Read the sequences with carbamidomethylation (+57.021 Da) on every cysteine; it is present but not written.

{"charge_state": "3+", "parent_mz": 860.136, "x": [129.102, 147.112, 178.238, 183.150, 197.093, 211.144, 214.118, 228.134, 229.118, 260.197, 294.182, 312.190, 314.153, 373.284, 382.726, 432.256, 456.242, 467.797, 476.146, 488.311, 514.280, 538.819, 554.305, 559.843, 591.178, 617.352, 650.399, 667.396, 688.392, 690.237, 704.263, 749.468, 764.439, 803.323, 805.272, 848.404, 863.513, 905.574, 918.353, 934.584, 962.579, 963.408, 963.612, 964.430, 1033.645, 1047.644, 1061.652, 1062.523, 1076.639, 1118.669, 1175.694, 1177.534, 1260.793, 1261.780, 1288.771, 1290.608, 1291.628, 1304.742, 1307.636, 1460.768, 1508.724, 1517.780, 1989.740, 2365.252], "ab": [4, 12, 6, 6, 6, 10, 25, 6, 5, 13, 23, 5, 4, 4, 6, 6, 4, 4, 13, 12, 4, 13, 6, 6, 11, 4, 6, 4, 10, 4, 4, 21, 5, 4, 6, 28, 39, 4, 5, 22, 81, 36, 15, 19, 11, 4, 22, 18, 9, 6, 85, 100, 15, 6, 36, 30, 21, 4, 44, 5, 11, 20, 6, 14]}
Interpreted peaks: {"y1 +K": 147.112, "y2 +I": 260.197, "y3 +I": 373.284, "y4 +D": 488.311, "y5 +E": 617.352, "y6 +A": 688.392, "y7 +C": 848.404, "y9 +VD": 1062.523, "y10 +D": 1177.534, "y11 +L": 1290.608, "y14 +GGL": 1517.780, "y22": 2365.252, "b2 +VN": 214.118, "b5 +PSR": 554.305, "b6 +L": 667.396, "b7 +P": 764.439, "b7++": 382.726, "b8 +V": 863.513, "b8++": 432.256, "b9 +V": 962.579, "b10 +V": 1061.652, "b11 +G": 1118.669, "b11++": 559.843, "b12 +G": 1175.694, "b13 +L": 1288.771, "y1-H2O": 129.102, "b2-NH3": 197.093, "a9": 934.584, "LP-CO internal": 183.150, "LP internal": 211.144, "GGL internal": 228.134, "LD internal": 229.118, "DCAE internal": 476.146, "PSRLPV internal": 650.399}
Putative IDs: {"VNPSRLPVVVGGLLDVDCAEDIIK": "99%"}
Modified residues: only the fixed ones; Formula: C113H192N30O36S; Monoisotopic mass: 2577.3836 Da; Backbone bonds with an ion: 19 of 23; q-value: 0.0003; Neutral mass: 2577.386 Da; Order not shown by the fragments: V1-N2, P3-R5, V16-D17

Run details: Species in the dataset: Spodoptera frugiperda and Trichoplusia ni. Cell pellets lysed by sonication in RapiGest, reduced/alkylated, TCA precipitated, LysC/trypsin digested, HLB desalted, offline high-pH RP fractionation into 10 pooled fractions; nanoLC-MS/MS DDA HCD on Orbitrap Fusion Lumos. The protease here was trypsin. Note that fragments of known charge are reported as if singly charged.